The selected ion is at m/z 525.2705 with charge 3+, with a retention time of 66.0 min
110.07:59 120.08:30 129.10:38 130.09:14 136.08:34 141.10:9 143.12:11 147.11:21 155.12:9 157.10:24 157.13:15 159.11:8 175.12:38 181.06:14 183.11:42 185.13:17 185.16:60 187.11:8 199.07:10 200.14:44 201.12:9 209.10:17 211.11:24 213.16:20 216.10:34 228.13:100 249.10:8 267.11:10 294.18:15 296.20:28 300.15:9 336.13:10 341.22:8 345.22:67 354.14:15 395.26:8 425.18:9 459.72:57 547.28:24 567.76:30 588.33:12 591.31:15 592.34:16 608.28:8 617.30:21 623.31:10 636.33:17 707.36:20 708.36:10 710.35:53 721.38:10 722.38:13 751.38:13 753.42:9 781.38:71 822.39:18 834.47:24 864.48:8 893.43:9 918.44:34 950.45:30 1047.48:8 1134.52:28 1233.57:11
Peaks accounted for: 175.12 (y1), 345.22 (y3), 547.28 (y5), 710.35 (y6), 781.38 (y7), 918.44 (y8), 459.72 (y8^2+), 1047.48 (y9), 1134.52 (y10), 567.76 (y10^2+), 1233.57 (y11), 617.30 (y11^2+), 228.13 (b2), 341.22 (b3), 608.28 (y11-H2O^2+), 211.11 (b2-NH3), 200.14 (a2), 159.11 (internal VS-CO), 185.16 (internal IV-CO), 187.11 (internal VS), 209.10 (internal HA), 213.16 (internal IV), 249.10 (internal EH-H2O), 267.11 (internal EH), 336.13 (internal SEH-H2O), 354.14 (internal SEH), 425.18 (internal SEHA), 110.07 (Imm-H), 136.08 (Imm-Y)
Proposed peptide: LNIVSEHAYSDGLR
Estimated probability: 99%
Also possible: -
Modifications: none

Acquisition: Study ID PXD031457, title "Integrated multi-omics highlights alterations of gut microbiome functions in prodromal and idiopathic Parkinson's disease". Experimental condition: organism: human gut metagenome; material: feces. Protease for the digest: trypsin. MS used: Q Exactive HF.